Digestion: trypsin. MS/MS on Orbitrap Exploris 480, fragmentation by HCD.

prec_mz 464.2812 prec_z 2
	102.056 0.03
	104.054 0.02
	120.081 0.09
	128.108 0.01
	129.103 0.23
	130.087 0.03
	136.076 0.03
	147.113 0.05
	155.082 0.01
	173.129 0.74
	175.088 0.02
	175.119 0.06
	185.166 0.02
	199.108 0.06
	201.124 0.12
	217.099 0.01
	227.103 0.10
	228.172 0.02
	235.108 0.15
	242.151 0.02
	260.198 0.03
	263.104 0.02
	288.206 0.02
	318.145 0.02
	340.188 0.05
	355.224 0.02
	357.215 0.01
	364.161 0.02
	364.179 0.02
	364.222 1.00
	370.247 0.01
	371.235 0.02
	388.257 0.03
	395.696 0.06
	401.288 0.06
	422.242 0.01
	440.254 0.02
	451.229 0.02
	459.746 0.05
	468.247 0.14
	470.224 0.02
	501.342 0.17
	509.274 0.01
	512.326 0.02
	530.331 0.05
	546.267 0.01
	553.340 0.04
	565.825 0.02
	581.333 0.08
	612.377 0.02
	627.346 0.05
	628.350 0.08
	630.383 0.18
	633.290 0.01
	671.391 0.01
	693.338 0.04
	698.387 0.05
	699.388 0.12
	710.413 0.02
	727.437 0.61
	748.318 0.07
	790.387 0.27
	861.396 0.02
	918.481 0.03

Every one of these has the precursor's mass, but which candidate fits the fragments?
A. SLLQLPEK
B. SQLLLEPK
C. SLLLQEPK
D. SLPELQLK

D fits best. Matched fragment ions of the b and y series: 4 for A, 1 for B, 4 for C and 8 for D.

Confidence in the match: high, 99%
Assignments: y(6)^2 = 364.222; a(2) = 173.129; y(6) = 727.437; y(1)-H2O = 129.103; y(5) = 630.383; y(4) = 501.342; PELQ internal = 468.247; b(2) = 201.124; PE internal = 227.103; PELQL internal = 581.333; PE-CO internal = 199.108; LPE internal = 340.188; y(1) = 147.113; y(3) = 388.257; y(2) = 260.198; imm. E = 102.056; y(1)-NH3 = 130.087; LQ internal = 242.151; y(6)-NH3 = 710.413; y(5)-H2O = 612.377; y(3)-H2O = 370.247
Apparently also in the isolation window: DFIVKPFQQDR [z=3] - y(1) = 175.119; b(2) = 263.104; y(4) = 546.267; y(5) = 693.338; y(6) = 790.387; y(7) = 918.481